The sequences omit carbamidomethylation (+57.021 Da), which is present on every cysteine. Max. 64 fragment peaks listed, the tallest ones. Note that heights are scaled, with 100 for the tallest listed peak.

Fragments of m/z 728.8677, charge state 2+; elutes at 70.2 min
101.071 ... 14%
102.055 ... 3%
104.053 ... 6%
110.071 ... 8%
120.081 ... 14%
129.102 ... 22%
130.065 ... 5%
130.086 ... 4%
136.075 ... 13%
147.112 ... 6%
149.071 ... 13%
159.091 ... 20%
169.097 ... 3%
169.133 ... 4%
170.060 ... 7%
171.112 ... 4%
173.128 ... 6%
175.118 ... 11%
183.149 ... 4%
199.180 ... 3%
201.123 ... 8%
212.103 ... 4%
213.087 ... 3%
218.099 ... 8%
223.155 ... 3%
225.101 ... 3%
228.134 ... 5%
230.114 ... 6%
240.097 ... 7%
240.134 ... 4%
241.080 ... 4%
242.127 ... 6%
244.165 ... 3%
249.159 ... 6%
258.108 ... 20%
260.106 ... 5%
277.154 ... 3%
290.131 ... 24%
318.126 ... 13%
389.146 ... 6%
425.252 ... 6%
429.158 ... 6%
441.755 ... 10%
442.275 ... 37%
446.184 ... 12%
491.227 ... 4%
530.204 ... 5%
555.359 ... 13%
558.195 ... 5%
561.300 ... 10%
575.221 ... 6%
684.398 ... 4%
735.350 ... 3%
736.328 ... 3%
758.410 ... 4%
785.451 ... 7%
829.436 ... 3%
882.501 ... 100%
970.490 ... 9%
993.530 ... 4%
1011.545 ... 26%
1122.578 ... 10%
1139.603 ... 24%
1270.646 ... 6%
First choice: WMQEPTEIPGLR (confident, 99%)
Mods: none
Elemental formula: C65H101N17O19S
Intensity explained: 67%
Bond coverage: 9 of 11
Source protein: Chitin-binding type-2 domain-containing protein (100122740, A0A7M7HDI1)
Position in protein: 466-477
Precursor neutral mass: 1455.721 Da
Ions assigned:
882.50 y8+
442.28 y4+
1011.55 y9+
290.13 a2+
1139.60 y10+
159.09 imm. W
258.11 internal-QE
101.07 imm. Q
318.13 b2+
555.36 y5+
446.18 b3+
175.12 y1+
1122.58 y10-NH3+
561.30 y10-H2O++
441.76 y8++
240.10 internal-QE-H2O
785.45 y7+
104.05 imm. M
230.11 internal-QE-CO
425.25 y4-NH3+
575.22 b4+
1270.65 y11+
389.15 internal-MQE
429.16 b3-NH3+
558.20 b4-NH3+
260.11 internal-MQ
993.53 y9-H2O+
171.11 internal-GL
684.40 y6+
102.06 imm. E

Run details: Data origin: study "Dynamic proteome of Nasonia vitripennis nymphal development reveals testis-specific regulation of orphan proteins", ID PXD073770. Biological source: Nasonia vitripennis. Cleaved with trypsin. The spectra were recorded on Q Exactive HF.